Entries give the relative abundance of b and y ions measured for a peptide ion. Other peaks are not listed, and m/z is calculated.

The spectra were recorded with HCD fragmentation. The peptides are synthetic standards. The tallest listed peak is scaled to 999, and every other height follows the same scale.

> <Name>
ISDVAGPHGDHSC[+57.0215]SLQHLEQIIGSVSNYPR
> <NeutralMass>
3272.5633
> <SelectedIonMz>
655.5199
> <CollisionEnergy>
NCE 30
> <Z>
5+
175.119 / 75 = y1, 201.123 / 155 = b2, 272.172 / 167 = y2, 316.150 / 87 = b3,
368.193 / 23 = y6++, 415.219 / 18 = b4, 435.235 / 139 = y3, 486.256 / 27 = b5,
549.278 / 288 = y4, 600.269 / 47 = b17+++, 636.310 / 999 = y5, 637.964 / 19 = b18+++,
680.978 / 133 = b19+++, 723.664 / 917 = b20+++, 735.378 / 120 = y6, 761.359 / 150 = b21+++,
822.410 / 104 = y7, 831.370 / 46 = b16++, 879.432 / 651 = y8, 899.900 / 88 = b17++,
956.442 / 62 = b18++, 992.516 / 86 = y9, 1020.963 / 90 = b19++, 1084.993 / 321 = b20++,
1086.496 / 50 = b11, 1141.535 / 161 = b21++

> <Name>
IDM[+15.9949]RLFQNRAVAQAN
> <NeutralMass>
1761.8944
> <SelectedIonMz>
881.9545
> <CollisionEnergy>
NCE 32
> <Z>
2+
133.061 / 67 = y1, 204.098 / 49 = y2, 403.194 / 49 = y4, 694.381 / 72 = y12++,
729.400 / 42 = y7, 767.899 / 999 = y13++, 815.928 / 83 = b14++, 825.412 / 41 = y14++,
843.443 / 52 = y8, 971.502 / 67 = y9, 1118.570 / 81 = y10, 1231.654 / 85 = y11

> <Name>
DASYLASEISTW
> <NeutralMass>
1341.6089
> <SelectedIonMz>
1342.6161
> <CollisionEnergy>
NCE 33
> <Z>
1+
187.071 / 104 = b2, 205.097 / 279 = y1, 274.103 / 475 = b3, 306.145 / 226 = y2,
393.177 / 112 = y3, 437.167 / 659 = b4, 506.261 / 213 = y4, 550.251 / 999 = b5,
621.288 / 843 = b6, 708.320 / 285 = b7, 837.362 / 255 = b8, 950.447 / 77 = b9

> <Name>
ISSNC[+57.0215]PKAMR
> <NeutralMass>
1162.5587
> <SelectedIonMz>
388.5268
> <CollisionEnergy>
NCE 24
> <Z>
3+
175.119 / 43 = y1, 201.123 / 30 = b2, 377.197 / 16 = y3, 381.691 / 39 = y6++,
438.713 / 47 = y7++, 482.229 / 250 = y8++, 525.745 / 999 = y9++, 602.344 / 109 = y5,
762.375 / 18 = y6

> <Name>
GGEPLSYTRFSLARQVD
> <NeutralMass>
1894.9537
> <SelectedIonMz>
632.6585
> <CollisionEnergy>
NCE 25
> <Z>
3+
115.050 / 86 = b2, 134.045 / 54 = y1, 233.113 / 42 = y2, 244.093 / 120 = b3,
341.146 / 23 = b4, 454.230 / 30 = b5, 541.262 / 18 = b6, 588.310 / 52 = y5,
596.825 / 79 = y10++, 598.291 / 19 = b11++, 678.357 / 150 = y11++, 701.394 / 27 = y6,
721.873 / 491 = y12++, 778.415 / 154 = y13++, 826.941 / 999 = y14++, 832.431 / 27 = b15++,
891.463 / 38 = y15++

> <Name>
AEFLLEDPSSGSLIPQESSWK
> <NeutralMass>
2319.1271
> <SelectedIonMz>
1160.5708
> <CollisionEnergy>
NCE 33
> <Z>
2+
147.113 / 20 = y1, 201.087 / 156 = b2, 333.192 / 30 = y2, 348.155 / 390 = b3,
420.224 / 33 = y3, 461.239 / 164 = b4, 507.256 / 104 = y4, 574.324 / 61 = b5,
636.299 / 81 = y5, 703.366 / 30 = b6, 764.357 / 35 = y6, 818.393 / 36 = b7,
861.410 / 999 = y7, 974.494 / 85 = y8, 1174.610 / 22 = y10, 1318.664 / 27 = y12,
1502.749 / 189 = y14, 1617.776 / 42 = y15

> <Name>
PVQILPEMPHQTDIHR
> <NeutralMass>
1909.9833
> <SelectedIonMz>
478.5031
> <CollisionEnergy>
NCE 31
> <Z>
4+
156.593 / 18 = y2++, 175.119 / 146 = y1, 197.128 / 180 = b2, 213.135 / 43 = y3++,
312.178 / 85 = y2, 325.187 / 999 = b3, 335.174 / 18 = y8+++, 385.201 / 20 = y6++,
425.262 / 165 = y3, 438.271 / 609 = b4, 453.731 / 355 = y7++, 454.219 / 318 = y11+++,
502.257 / 501 = y8++, 540.289 / 59 = y4, 551.355 / 90 = b5, 567.777 / 144 = y9++,
632.299 / 96 = y10++, 641.337 / 173 = y5, 680.825 / 616 = y11++, 737.367 / 18 = y12++,
769.395 / 241 = y6, 777.451 / 10 = b7, 906.454 / 82 = y7, 907.473 / 41 = y15++,
1003.507 / 358 = y8, 1134.547 / 31 = y9, 1263.590 / 8 = y10

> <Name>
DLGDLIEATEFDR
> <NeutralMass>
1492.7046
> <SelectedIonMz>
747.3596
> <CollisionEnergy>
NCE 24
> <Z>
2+
175.119 / 49 = y1, 229.118 / 226 = b2, 286.140 / 146 = b3, 290.146 / 34 = y2,
401.167 / 367 = b4, 437.214 / 74 = y3, 490.738 / 15 = y8++, 514.251 / 446 = b5,
547.280 / 6 = y9++, 566.257 / 108 = y4, 627.335 / 233 = b6, 633.304 / 17 = y11++,
667.305 / 220 = y5, 689.846 / 5 = y12++, 738.342 / 428 = y6, 756.377 / 73 = b7,
827.415 / 41 = b8, 867.384 / 999 = y7, 928.462 / 13 = b9, 980.468 / 618 = y8,
1057.505 / 4 = b10, 1093.552 / 173 = y9, 1204.573 / 6 = b11, 1208.579 / 60 = y10,
1265.601 / 196 = y11, 1319.600 / 4 = b12

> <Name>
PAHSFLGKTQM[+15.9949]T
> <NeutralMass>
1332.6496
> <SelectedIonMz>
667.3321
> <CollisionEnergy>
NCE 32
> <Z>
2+
169.097 / 82 = b2, 267.101 / 524 = y2, 306.156 / 673 = b3, 393.188 / 223 = b4,
395.159 / 68 = y3, 540.257 / 293 = b5, 583.287 / 999 = y10++, 607.803 / 250 = b11++,
618.806 / 103 = y11++, 624.302 / 377 = y5, 653.341 / 483 = b6, 681.324 / 901 = y6,
794.408 / 548 = y7, 838.457 / 138 = b8, 941.476 / 432 = y8, 1028.508 / 714 = y9,
1067.563 / 79 = b10

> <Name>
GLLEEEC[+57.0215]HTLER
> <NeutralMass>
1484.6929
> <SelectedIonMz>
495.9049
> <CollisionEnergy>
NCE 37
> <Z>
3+
171.113 / 389 = b2, 175.119 / 501 = y1, 284.197 / 40 = b3, 304.162 / 219 = y2,
328.180 / 236 = y5++, 408.195 / 272 = y6++, 417.246 / 430 = y3, 472.716 / 64 = y7++,
518.293 / 999 = y4, 537.238 / 139 = y8++, 601.759 / 173 = y9++, 655.352 / 672 = y5,
658.301 / 72 = y10++, 815.383 / 496 = y6, 944.425 / 398 = y7, 1073.468 / 468 = y8,
1202.511 / 123 = y9